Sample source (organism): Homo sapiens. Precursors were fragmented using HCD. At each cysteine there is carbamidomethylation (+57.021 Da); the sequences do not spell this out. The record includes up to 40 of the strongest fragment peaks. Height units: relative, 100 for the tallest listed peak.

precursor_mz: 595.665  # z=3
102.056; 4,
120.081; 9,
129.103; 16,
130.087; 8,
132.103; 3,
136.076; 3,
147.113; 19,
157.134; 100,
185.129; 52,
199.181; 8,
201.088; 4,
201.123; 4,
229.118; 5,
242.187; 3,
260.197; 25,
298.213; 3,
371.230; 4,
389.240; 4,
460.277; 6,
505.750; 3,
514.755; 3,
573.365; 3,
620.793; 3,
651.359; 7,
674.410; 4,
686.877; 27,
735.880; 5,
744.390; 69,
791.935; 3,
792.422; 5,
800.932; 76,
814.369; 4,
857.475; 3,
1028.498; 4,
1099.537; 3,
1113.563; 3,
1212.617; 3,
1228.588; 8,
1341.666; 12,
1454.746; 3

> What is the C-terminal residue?
Lysine, symbol K.

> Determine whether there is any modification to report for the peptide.
No, none.

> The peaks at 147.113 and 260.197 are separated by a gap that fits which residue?
The step is 113.084; leucine or isoleucine (L/I) has residue mass 113.084 and matches it.

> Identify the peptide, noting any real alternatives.
ALIDALRDNETLAELK
Confidence in the match: 0.99

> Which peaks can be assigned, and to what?
147.11: y1; 260.20: y2; 389.24: y3; 460.28: y4; 573.37: y5; 674.41: y6; 651.36: y11^2; 686.88: y12^2; 744.39: y13^2; 800.93: y14^2; 857.48: y15^2; 185.13: b2; 298.21: b3; 1212.62: b11; 129.10: y1-H2O; 130.09: y1-NH3; 242.19: y2-H2O; 371.23: y3-H2O; 735.88: y13-NH3^2; 792.42: y14-NH3^2; 157.13: a2; 201.09: internal AE; 201.12: internal ID-CO; 229.12: internal ID; 102.06: immonium E

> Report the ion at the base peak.
m/z 157.134 is assigned as a2, that is, the first 2 residues (AL), charge 1+, minus CO.